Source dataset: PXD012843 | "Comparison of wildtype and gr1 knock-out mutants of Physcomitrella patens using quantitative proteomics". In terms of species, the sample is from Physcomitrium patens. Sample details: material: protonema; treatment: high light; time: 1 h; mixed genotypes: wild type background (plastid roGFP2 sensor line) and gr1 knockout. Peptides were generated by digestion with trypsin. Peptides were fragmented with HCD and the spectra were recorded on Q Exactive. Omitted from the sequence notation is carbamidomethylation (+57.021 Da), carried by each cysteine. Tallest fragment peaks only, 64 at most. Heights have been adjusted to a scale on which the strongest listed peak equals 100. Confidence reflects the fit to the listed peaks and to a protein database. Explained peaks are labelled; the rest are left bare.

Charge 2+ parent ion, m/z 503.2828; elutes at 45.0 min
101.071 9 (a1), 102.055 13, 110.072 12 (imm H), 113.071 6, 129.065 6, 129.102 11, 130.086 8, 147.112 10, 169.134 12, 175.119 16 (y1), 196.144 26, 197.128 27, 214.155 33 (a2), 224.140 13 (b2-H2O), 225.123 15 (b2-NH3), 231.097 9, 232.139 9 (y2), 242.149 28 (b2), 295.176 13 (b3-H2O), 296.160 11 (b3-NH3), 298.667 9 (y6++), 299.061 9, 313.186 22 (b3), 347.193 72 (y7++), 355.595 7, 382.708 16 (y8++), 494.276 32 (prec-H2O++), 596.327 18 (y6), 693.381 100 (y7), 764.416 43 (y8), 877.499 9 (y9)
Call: QLAPGGHLGR
Estimated confidence: very high
Molecular formula: C43H72N16O12
Share of listed intensity explained: 77%
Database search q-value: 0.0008
Neutral mass: 1004.551 Da
Order not shown by the fragments: G5-L8